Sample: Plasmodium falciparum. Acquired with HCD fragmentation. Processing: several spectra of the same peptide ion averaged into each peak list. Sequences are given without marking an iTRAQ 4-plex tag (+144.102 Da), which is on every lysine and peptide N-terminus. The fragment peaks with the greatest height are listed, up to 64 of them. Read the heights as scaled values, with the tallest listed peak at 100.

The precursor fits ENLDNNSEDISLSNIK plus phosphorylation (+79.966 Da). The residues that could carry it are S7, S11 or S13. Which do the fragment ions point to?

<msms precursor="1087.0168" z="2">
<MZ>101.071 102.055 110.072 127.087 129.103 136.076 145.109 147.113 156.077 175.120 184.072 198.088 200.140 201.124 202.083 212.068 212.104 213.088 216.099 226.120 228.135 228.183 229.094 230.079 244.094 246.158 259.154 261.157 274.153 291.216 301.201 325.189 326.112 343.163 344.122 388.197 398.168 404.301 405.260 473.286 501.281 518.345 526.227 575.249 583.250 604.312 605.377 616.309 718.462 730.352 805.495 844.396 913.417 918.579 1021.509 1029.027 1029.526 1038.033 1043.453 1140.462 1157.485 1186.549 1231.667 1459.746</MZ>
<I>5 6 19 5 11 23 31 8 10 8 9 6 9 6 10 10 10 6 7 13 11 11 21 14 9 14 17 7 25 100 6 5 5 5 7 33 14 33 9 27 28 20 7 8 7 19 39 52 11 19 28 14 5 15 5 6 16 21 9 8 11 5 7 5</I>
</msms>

Site: S7. Peptide: ENLDNNS(ph)EDISLSNIK. S7, not S11, is consistent with y(6)+ at 805.495 and y(7)+ at 918.579. The fragment evidence, y(4)+ at 605.377, y(6)+ at 805.495 and y(7)+ at 918.579, agrees with S7 but not with S13.

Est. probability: 99%
Fragment ions: {"E immonium": 102.055, "whole tag": 145.109, "internal-SN-H2O": 184.072, "internal-NL-CO": 200.140, "internal-IS": 201.124, "internal-SN": 202.083, "internal-NL": 228.135, "internal-NN": 229.094, "internal-DN": 230.079, "a(1)+": 246.158, "b(1)+": 274.153, "y(1)+": 291.216, "internal-NLD": 343.163, "internal-DNN": 344.122, "b(2)+": 388.197, "y(2)+": 404.301, "a(3)+": 473.286, "b(3)+": 501.281, "y(3)+": 518.345, "y(4)+": 605.377, "b(4)+": 616.309, "y(5)+": 718.462, "b(5)+": 730.352, "y(6)+": 805.495, "b(6)+": 844.396, "b(7)-H3PO4+": 913.417, "y(7)+": 918.579, "parent-H3PO4++": 1038.033, "b(9)-H3PO4+": 1157.485, "y(10)-H3PO4+": 1231.667, "y(12)-H3PO4+": 1459.746}